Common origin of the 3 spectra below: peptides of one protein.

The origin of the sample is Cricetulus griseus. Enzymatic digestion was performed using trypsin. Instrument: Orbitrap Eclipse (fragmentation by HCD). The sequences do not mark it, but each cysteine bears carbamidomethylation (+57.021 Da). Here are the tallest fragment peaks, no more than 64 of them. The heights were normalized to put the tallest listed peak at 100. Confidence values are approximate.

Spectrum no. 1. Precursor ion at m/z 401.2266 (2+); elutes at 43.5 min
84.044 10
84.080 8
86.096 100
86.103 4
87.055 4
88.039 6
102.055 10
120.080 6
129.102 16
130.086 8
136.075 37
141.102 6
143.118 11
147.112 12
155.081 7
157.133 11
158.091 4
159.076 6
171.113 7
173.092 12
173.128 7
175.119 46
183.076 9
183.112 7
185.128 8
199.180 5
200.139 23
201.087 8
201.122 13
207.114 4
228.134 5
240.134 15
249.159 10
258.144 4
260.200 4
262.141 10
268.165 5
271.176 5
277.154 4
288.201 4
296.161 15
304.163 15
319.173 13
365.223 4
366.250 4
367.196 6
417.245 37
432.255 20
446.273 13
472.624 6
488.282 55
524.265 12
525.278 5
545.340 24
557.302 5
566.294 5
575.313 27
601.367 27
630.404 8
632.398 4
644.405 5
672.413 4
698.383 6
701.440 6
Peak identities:
  84.04 immonium E-H2O
  86.10 immonium L/I
  102.06 a1
  157.13 internal AL-CO
  158.09 y1-NH3
  173.09 a2
  175.12 y1
  183.08 b2-H2O
  185.13 internal AL
  201.09 b2
  296.16 b3-H2O
  304.16 y2
  367.20 b4-H2O
  417.25 y3
  488.28 y4
  601.37 y5
Proposed peptide: EALALER (confidence 99%)

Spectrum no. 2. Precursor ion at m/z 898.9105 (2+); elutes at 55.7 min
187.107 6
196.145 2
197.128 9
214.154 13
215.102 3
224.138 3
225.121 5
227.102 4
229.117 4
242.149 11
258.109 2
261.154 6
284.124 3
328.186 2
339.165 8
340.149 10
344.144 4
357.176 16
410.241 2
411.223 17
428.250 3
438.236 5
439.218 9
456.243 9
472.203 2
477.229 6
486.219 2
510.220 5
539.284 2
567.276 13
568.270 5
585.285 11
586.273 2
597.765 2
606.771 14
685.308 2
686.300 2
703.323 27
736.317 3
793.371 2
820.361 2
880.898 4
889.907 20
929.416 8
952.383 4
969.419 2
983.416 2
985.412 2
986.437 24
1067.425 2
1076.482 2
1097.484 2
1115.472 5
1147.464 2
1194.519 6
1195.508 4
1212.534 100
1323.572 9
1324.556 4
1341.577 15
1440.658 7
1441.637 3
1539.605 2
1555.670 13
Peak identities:
  187.11 internal DV-CO
  214.15 a2
  215.10 internal DV
  224.14 b2-H2O
  225.12 b2-NH3
  227.10 internal EP
  229.12 internal LD
  242.15 b2
  261.15 y2
  284.12 internal PEG
  328.19 internal LDV
  339.17 b3-H2O
  340.15 b3-NH3
  344.14 internal DVE
  357.18 b3
  428.25 a4
  438.24 b4-H2O
  439.22 b4-NH3
  456.24 b4
  477.23 y4
  510.22 internal PEGPE
  567.28 b5-H2O
  585.29 b5
  597.77 y11-H2O++
  606.77 y11++
  685.31 y6-H2O
  686.30 y6-NH3
  703.32 y6
  793.37 b7-H2O
  889.91 precursor-H2O++
  929.42 y8
  969.42 y9-NH3
  986.44 y9
  1076.48 b10-H2O
  1115.47 y10
  1194.52 y11-H2O
  1195.51 y11-NH3
  1212.53 y11
  1323.57 y12-H2O
  1324.56 y12-NH3
  1341.58 y12
  1555.67 y14
Proposed peptide: QLDVEPEGPEPESENK (confidence 99%)

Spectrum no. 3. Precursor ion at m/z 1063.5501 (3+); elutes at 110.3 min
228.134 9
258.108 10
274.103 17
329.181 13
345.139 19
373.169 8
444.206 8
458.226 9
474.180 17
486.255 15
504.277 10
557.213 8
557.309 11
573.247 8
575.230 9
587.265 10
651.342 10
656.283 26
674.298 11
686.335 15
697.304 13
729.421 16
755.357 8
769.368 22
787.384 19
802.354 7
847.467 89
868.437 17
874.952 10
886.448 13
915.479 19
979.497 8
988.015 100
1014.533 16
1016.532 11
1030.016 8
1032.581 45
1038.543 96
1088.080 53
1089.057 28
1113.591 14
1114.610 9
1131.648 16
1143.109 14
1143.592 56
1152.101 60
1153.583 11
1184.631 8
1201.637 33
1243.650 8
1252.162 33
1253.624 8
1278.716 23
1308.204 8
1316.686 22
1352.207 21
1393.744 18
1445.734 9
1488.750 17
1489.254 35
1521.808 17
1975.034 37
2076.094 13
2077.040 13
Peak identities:
  228.13 internal VQ
  258.11 internal GEA
  274.10 internal SGE
  329.18 internal TVQ
  345.14 internal SGEA
  373.17 internal VSGE
  458.23 internal ETVQ
  486.26 b5
  504.28 y4
  651.34 y5
  686.34 b7
  769.37 b8-H2O
  787.38 b8
  847.47 y7
  868.44 b9-H2O
  886.45 b9
  979.50 y17-NH3++
  988.02 y17++
  1030.02 y18-NH3++
  1032.58 y9
  1038.54 y18++
  1088.08 y19++
  1113.59 b11
  1114.61 y10-NH3
  1131.65 y10
  1143.11 y20-H2O++
  1143.59 y20-NH3++
  1152.10 y20++
  1201.64 y21++
  1243.65 y22-NH3++
  1252.16 y22++
  1278.72 y11
  1316.69 y23++
  1352.21 y24++
  1393.74 y12
  1488.75 y27++
  1489.25 y27++ isotope
  1521.81 y13
  1975.03 y17
  2076.09 y18
Proposed peptide: IVSGEAETVQVTPENLQDFVGKPVFTVER (confidence 99%)

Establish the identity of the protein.
Lon protease homolog, mitochondrial (Lonp1, A0A9J7G0I4).

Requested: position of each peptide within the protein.
QLDVEPEGPEPESENK (217-232), IVSGEAETVQVTPENLQDFVGKPVFTVER (727-755), EALALER (954-960).

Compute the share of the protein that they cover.
Residue count: 52 covered of 960 total (5%).